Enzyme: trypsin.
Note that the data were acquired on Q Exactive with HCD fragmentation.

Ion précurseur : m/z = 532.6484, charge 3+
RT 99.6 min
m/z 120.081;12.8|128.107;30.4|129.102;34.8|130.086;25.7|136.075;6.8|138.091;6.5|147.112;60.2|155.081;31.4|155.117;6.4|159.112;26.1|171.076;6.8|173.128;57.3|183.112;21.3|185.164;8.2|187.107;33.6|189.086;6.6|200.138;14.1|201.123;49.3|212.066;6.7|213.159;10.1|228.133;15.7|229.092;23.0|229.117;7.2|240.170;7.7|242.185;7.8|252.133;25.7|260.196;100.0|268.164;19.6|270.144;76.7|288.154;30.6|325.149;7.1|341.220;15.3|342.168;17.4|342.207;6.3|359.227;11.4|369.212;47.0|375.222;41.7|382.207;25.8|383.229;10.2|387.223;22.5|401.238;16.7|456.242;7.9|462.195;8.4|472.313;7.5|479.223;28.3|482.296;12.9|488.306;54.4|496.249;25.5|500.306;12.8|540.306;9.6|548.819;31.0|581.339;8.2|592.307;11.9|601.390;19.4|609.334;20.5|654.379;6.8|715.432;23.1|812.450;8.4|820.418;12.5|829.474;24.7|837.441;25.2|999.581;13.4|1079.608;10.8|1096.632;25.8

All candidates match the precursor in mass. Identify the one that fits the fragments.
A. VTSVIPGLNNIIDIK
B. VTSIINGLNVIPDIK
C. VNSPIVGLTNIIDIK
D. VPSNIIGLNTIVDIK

Answer A: VTSVIPGLNNIIDIK. Matched b and y ions by option: 15 for A, 6 for B, 6 for C and 3 for D.

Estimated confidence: 99%
Labelled peaks: {"147.112": "y1", "260.196": "y2", "375.222": "y3", "488.306": "y4", "601.390": "y5", "715.432": "y6", "829.474": "y7", "999.581": "y9", "1096.632": "y10", "548.819": "y10++", "201.123": "b2", "288.154": "b3", "387.223": "b4", "500.306": "b5", "654.379": "b7", "129.102": "y1-H2O", "130.086": "y1-NH3", "242.185": "y2-H2O", "812.450": "y7-NH3", "1079.608": "y10-NH3", "540.306": "y10-NH3++", "183.112": "b2-H2O", "270.144": "b3-H2O", "369.212": "b4-H2O", "482.296": "b5-H2O", "173.128": "a2", "359.227": "a4", "472.313": "a5", "155.081": "internal PG", "159.112": "internal SV-CO", "171.076": "internal TS-H2O", "185.164": "internal VI-CO", "187.107": "internal SV", "189.086": "internal TS", "200.138": "internal LN-CO", "213.159": "internal VI", "228.133": "internal LN", "229.092": "internal NN", "229.117": "internal ID", "268.164": "internal IPG", "341.220": "internal NII", "382.207": "internal PGLN", "401.238": "internal TSVI", "456.242": "internal NIID", "496.249": "internal PGLNN", "609.334": "internal PGLNNI"}